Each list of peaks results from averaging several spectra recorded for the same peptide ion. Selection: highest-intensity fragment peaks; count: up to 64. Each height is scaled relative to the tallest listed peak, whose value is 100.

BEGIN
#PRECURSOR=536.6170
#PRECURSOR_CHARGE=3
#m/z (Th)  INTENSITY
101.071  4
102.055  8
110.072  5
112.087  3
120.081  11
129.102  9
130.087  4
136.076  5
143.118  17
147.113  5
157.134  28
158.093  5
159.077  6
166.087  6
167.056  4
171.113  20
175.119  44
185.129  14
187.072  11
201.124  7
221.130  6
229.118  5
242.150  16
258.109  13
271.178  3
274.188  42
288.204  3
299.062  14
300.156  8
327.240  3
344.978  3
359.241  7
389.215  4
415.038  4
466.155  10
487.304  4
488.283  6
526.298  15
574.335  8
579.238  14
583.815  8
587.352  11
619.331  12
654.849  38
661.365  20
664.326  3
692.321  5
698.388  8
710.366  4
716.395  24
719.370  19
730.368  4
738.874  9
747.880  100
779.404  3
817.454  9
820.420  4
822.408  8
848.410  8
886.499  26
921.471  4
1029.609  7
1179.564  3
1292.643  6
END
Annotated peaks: y15²⁺ at 747.880, y1 at 175.119, y13²⁺ at 654.849, int AI-CO at 157.134, b2 at 171.113, y6 at 661.365, y14²⁺ at 719.370, a2 at 143.118, b6 at 579.238, int AI at 185.129, int GEA at 258.109, y12²⁺ at 619.331, int GE at 187.072, y15-H2O²⁺ at 738.874, y8 at 817.454, imm E at 102.055, b3 at 300.156, y5 at 574.335, b9 at 848.410, y11²⁺ at 583.815, y10 at 1029.609, y3 at 359.241, int GE-CO at 159.077, b7 at 692.321, y1-NH3 at 158.093, imm Q at 101.071, y14-H2O²⁺ at 710.366, a9 at 820.420, y4 at 487.304, imm R-NH3 at 112.087, y2 at 288.204, y2-NH3 at 271.178, a7 at 664.326
Possible sequences:
1. IGEAADLVGVSSQAIR, carrying a sodium ion in place of a proton (+21.982 Da) at an undetermined site, 99%
Species: Escherichia coli

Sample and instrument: The sample under study is from Escherichia coli. The method of fragmentation was HCD.